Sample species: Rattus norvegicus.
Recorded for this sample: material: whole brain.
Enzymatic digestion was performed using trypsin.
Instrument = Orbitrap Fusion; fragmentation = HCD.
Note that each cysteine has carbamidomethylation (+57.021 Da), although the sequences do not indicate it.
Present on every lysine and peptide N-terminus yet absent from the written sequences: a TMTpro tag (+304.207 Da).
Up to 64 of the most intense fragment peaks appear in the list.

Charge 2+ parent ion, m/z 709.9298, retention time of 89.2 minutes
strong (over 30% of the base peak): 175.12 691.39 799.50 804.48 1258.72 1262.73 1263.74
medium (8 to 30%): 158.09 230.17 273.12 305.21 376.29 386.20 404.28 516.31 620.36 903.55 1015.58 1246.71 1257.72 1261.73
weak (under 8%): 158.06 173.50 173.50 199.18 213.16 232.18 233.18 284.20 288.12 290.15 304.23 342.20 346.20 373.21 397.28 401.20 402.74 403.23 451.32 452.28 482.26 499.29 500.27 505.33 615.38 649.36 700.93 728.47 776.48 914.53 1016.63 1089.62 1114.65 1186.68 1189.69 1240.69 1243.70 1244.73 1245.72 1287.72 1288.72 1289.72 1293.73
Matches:
#1 VTDAIVLLDR	high
Modifications: only the fixed ones
Monoisotopic mass: 1417.8465 Da
Error: -1.0 ppm
Share of listed intensity explained: 59%
Cleavages seen: 9 of 9
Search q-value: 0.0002
Protein match: Uridine 5'-monophosphate synthase (Umps, A0ABK0M2N2)
Taxon: Rattus norvegicus
Order not fixed by the main ion series: none
What each peak is: 158.09 [y1-NH3] | 175.12 [y1] | 213.16 [internal IV] | 273.12 [y2-NH3] | 284.20 [internal AIV] | 288.12 [internal TDA] | 290.15 [y2] | 305.21 [tag ion] | 342.20 [internal LLD] | 376.29 [a1] | 386.20 [y3-NH3] | 397.28 [internal AIVL] | 401.20 [internal TDAI] | 403.23 [y3] | 404.28 [b1] | 499.29 [y4-NH3] | 505.33 [b2] | 516.31 [y4] | 615.38 [y5] | 620.36 [b3] | 691.39 [b4] | 700.93 [p-H2O++] | 728.47 [y6] | 776.48 [a5] | 799.50 [y7] | 804.48 [b5] | 903.55 [b6] | 914.53 [y8] | 1015.58 [y9] | 1016.63 [b7]